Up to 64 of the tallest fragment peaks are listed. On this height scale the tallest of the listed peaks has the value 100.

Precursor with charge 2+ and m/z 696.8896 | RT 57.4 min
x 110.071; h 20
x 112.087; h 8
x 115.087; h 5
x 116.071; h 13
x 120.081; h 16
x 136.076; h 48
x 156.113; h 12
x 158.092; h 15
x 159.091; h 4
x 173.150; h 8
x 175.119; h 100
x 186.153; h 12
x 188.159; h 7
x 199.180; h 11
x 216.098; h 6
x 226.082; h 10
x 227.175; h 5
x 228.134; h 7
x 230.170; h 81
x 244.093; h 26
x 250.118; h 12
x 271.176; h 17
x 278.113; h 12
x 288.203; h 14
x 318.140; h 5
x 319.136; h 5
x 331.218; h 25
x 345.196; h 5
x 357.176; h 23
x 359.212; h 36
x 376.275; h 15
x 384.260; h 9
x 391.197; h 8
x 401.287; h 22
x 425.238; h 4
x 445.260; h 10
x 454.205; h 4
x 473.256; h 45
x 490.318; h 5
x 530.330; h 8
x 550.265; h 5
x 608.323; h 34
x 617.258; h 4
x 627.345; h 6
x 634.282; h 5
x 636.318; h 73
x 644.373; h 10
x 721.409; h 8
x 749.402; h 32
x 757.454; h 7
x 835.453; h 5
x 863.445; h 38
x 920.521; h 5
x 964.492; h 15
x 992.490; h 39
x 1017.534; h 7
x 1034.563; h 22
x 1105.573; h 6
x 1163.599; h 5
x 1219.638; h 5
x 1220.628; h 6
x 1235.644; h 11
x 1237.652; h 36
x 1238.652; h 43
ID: [TMT6plex]-ENYINELIR [confident, 99%]
Modified residues: a TMT 6/10/11-plex tag on the N-terminus | Calculated monoisotopic mass: 1391.7612 Da | Mass error: +2.5 ppm | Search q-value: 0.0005 | Protein's organism: Pisum sativum | Order taken from the database: none
Ions assigned: R-NH3 immonium (112.087), Y immonium (136.076), y1-NH3+ (158.092), y1+ (175.119), int LI-CO (199.180), int NE-CO (216.098), int NE-H2O (226.082), int LI (227.175), int IN (228.134), intact tag (230.170), int NE (244.093), int NY-CO (250.118), y2-NH3+ (271.176), int NY (278.113), y2+ (288.203), a1+ (331.218), int INE (357.176), b1+ (359.212), y3-NH3+ (384.260), int NYI (391.197), y3+ (401.287), a2+ (445.260), b2+ (473.256), y4+ (530.330), a3+ (608.323), y5-NH3+ (627.345), b3+ (636.318), y5+ (644.373), a4+ (721.409), b4+ (749.402), y6+ (757.454), a5+ (835.453), b5+ (863.445), y7+ (920.521), a6+ (964.492), b6+ (992.490), y8-NH3+ (1017.534), y8+ (1034.563), b7+ (1105.573)

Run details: Sample from Lathyrus oleraceus subsp. oleraceus. Sample conditions: material: seed protein isolate. Peptides were produced with trypsin as the protease. Fragmentation: HCD; instrument: Q Exactive.